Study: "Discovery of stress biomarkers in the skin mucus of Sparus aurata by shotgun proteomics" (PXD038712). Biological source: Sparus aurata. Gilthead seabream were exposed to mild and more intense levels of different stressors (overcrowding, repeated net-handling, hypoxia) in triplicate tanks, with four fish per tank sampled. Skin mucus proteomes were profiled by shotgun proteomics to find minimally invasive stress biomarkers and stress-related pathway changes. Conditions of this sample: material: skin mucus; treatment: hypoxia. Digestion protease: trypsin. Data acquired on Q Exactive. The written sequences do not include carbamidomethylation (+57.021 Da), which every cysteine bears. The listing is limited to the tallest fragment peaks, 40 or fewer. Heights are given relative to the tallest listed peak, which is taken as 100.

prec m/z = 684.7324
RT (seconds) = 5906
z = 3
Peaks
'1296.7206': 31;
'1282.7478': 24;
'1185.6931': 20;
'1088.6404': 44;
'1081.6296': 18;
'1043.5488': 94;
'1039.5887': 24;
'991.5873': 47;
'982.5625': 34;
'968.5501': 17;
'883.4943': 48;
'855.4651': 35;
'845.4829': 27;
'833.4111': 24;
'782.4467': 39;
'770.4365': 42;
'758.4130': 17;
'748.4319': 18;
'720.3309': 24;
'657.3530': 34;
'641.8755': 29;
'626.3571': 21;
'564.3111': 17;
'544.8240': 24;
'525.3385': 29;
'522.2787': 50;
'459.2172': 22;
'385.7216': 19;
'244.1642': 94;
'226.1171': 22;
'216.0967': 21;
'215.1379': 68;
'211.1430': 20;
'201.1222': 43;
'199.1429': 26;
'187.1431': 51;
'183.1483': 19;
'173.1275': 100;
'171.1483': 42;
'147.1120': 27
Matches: {"VVTTQQLPPPPQLQPAIPK": 0.99}
Modified residues: none
Calculated mass: 2051.1779 Da
Mass error: -1.2 ppm
Matched intensity: 38%
Bond coverage: 9 of 18
Species: Sparus aurata
Order not shown by the fragments: T3-Q6, P11-Q14, P15-I17
Peak identities:
147.1120: y1+
171.1483: a2+
199.1429: b2+
244.1642: y2+
459.2172: internal TTQQ
525.3385: y5+
544.8240: y10++
564.3111: internal PPQLQ
641.8755: y12++
657.3530: b6+
770.4365: b7+
968.5501: y18-NH3++
991.5873: y9+
1088.6404: y10+
1185.6931: y11+
1282.7478: y12+